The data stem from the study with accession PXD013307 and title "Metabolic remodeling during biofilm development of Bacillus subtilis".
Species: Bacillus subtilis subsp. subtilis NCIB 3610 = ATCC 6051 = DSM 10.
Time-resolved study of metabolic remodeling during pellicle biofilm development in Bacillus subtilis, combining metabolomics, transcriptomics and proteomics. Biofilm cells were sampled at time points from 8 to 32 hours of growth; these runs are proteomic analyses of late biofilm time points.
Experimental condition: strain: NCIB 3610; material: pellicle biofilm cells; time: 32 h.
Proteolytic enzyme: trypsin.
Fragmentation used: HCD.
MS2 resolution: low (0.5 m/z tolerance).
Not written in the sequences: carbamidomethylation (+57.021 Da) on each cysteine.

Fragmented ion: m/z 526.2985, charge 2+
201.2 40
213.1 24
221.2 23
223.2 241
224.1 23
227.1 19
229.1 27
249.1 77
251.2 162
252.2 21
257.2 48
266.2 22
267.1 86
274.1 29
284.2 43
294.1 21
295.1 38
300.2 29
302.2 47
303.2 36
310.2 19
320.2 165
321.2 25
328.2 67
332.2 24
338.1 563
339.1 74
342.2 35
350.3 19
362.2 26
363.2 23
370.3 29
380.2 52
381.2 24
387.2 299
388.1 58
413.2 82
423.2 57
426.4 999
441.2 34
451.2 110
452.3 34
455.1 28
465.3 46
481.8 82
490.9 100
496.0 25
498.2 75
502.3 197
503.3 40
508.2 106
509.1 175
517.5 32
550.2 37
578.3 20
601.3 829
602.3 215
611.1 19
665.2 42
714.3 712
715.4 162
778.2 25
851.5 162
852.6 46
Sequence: AEHIVDLVR, secure
Modified residues: none
Elemental formula: C46H78N14O14
Monoisotopic mass: 1050.5822 Da
Mass error: +0.2 ppm
Source protein: Aerobic glycerol-3-phosphate dehydrogenase (glpD, P18158)
Location: 384-392
Cleavage: one end was not made by the enzyme
Residues the ladder does not order: V8-R9
Matched peaks: [(201.2, "b2"), (257.2, "y2-NH3"), (274.1, "y2"), (320.2, "b3-H2O"), (338.1, "b3"), (370.3, "y3-NH3"), (387.2, "y3"), (388.1, "y3 13C"), (423.2, "a4"), (426.4, "y7++"), (451.2, "b4"), (452.3, "b4 13C"), (481.8, "y8-H2O++"), (490.9, "y8++"), (502.3, "y4"), (503.3, "y4 13C"), (550.2, "b5"), (601.3, "y5"), (602.3, "y5 13C"), (665.2, "b6"), (714.3, "y6"), (715.4, "y6 13C"), (851.5, "y7"), (852.6, "y7 13C")]